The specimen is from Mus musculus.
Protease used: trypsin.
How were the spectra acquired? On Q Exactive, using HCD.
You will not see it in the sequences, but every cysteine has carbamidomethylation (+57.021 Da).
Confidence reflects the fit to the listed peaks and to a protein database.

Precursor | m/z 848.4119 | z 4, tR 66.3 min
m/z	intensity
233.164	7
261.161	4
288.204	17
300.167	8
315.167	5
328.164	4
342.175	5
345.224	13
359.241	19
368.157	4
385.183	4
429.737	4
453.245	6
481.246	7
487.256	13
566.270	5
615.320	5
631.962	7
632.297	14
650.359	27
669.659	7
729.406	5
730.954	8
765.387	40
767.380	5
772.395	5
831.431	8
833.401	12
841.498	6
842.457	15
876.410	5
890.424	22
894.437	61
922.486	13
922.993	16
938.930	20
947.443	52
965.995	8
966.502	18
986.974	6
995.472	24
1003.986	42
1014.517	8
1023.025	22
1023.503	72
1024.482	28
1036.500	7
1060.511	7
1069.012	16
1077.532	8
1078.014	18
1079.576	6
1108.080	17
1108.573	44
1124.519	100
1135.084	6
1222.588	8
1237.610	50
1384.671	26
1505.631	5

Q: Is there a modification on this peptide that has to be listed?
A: Yes, report a diglycine remnant of ubiquitin on K8.

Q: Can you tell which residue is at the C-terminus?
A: R, arginine.

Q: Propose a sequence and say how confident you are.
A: SVQNHNNK(gg)SVNESLNNLFITEEDYQALR 0.99

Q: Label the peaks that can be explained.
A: 288.204 y2, 359.241 y3, 650.359 y5, 765.387 y6, 894.437 y7, 1124.519 y9, 1237.610 y10, 1384.671 y11, 315.167 b3, 566.270 b5, 1036.500 b8, 1222.588 b10, 833.401 b14++, 890.424 b15++, 947.443 b16++, 631.962 b16+++, 1003.986 b17++, 669.659 b17+++, 1077.532 b18++, 876.410 y7-H2O, 938.930 b16-NH3++, 995.472 b17-NH3++, 1069.012 b18-NH3++, 233.164 int. LF-CO, 261.161 int. LF, 342.175 int. VQN, 632.297 b16+++ isotope